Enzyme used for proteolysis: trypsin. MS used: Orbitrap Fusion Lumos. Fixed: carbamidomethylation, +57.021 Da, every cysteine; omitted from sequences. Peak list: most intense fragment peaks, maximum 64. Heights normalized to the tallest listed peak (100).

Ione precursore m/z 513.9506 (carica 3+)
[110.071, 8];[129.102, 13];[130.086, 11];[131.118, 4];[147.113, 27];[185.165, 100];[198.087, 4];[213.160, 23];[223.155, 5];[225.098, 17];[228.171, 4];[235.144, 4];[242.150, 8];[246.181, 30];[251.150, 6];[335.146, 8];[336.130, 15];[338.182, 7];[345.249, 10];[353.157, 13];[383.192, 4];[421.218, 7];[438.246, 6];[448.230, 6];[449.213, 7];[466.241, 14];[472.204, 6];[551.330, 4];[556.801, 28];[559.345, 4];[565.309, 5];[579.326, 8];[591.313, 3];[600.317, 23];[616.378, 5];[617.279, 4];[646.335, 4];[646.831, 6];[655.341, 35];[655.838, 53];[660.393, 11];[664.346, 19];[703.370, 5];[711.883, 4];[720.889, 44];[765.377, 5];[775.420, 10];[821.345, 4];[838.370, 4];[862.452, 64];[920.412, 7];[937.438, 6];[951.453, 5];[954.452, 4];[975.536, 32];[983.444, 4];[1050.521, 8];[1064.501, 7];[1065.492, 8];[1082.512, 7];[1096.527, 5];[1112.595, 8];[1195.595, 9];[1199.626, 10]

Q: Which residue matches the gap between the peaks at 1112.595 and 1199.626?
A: The observed gap, 87.031, agrees with the residue mass of serine (S), 87.032.

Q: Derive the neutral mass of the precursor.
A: 1538.830 Da, found by subtracting 1.00728 from the m/z and multiplying the difference by 3.

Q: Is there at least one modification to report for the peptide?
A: Yes: formylation on S10.

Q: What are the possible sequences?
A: VLQSHISDTS[+27.9949]VVVK (prob. 85%)

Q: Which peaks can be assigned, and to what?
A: H immonium = 110.071, y1-H2O = 129.102, y1-NH3 = 130.086, y1 = 147.113, a2 = 185.165, b2 = 213.160, HI-CO internal = 223.155, SH internal = 225.098, y2-H2O = 228.171, LQ internal = 242.150, y2 = 246.181, HI internal = 251.150, QSH-H2O internal = 335.146, SHI internal = 338.182, y3 = 345.249, QSH internal = 353.157, LQSH internal = 466.241, y10++ = 556.801, y5 = 559.345, b5 = 565.309, y11-H2O++ = 591.313, y11++ = 600.317, y12-H2O++ = 655.341, y12-NH3++ = 655.838, y6 = 660.393, y12++ = 664.346, y13-H2O++ = 711.883, y13++ = 720.889, y7 = 775.420, y8 = 862.452, y9 = 975.536, b10 = 1096.527, y10 = 1112.595, b11 = 1195.595, y11 = 1199.626

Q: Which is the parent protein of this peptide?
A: Keratin, type II cuticular Hb6 (KRT86, O43790), residues 249 to 262; number of other genes with the same peptide: 1.

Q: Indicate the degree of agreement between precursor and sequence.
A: Error in ppm: -0.3 (calculated m/z 513.9508).

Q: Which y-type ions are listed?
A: y1, y2, y3, y5, y6, y7, y8, y9, y10, y11, y12 and y13.

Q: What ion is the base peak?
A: Identity of m/z 185.165: a2 - the first 2 residues (VL), charge 1+, minus CO.